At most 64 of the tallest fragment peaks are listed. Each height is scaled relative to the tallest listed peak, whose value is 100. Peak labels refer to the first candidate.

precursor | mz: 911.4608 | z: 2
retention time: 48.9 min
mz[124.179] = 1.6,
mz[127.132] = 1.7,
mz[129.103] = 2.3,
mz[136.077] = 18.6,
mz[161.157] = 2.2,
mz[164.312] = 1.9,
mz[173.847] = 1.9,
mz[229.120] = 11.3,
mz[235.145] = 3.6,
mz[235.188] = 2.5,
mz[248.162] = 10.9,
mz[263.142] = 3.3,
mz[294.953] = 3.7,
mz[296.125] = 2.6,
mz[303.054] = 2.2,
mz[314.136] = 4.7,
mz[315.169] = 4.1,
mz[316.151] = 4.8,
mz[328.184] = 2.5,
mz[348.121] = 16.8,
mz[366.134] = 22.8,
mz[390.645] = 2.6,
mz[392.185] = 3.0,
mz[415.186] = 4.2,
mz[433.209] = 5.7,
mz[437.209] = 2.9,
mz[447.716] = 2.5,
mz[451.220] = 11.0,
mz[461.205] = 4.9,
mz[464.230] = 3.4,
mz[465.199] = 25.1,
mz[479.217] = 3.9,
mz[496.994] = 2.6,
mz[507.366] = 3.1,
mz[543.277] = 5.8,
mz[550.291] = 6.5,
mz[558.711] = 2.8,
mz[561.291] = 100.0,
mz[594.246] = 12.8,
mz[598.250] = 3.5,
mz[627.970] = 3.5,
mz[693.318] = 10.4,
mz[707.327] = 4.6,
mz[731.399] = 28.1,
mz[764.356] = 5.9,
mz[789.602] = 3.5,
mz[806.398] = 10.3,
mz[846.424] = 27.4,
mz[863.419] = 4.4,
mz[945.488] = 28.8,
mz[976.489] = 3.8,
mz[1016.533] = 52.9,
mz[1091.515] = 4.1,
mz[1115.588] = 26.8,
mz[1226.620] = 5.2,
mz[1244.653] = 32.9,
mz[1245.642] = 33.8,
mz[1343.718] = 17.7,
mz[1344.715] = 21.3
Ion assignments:
* 129.103 = y1-H2O
* 136.077 = imm Y
* 229.120 = b2
* 235.145 = internal YV-CO
* 248.162 = y2
* 263.142 = internal YV
* 296.125 = internal PSE-H2O
* 314.136 = internal PSE
* 316.151 = b3
* 348.121 = internal N(deam)SY-H2O
* 366.134 = internal N(deam)SY
* 392.185 = internal YVE
* 415.186 = internal PSET
* 451.220 = a4
* 461.205 = b4-H2O
* 464.230 = y4
* 465.199 = internal N(deam)SYV
* 479.217 = b4
* 543.277 = y5-H2O
* 561.291 = y5
* 707.327 = b6
* 731.399 = y7
* 806.398 = b7
* 846.424 = y8
* 945.488 = y9
* 976.489 = b9
* 1016.533 = y10
* 1091.515 = b10
* 1115.588 = y11
* 1226.620 = y12-H2O
* 1244.653 = y12
* 1343.718 = y13
* 1344.715 = y13 iso1
Best candidate: IN(deam)SYVEVAVDGLPSETK
Probability: 99%
Mods: deamidation on N2
Formula: C80H128N18O30
Calculated monoisotopic mass: 1820.9044 Da
Error: +1.5 ppm
Matched intensity: 80%
Cleavages seen: 12 of 16
From protein: NEDD4-like E3 ubiquitin-protein ligase WWP2 (WWP2, O00308)
Location: 38-54
Observed mass: 1820.907 Da

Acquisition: The sample is from Homo sapiens. The proteins were cleaved with trypsin. Frag. method: HCD.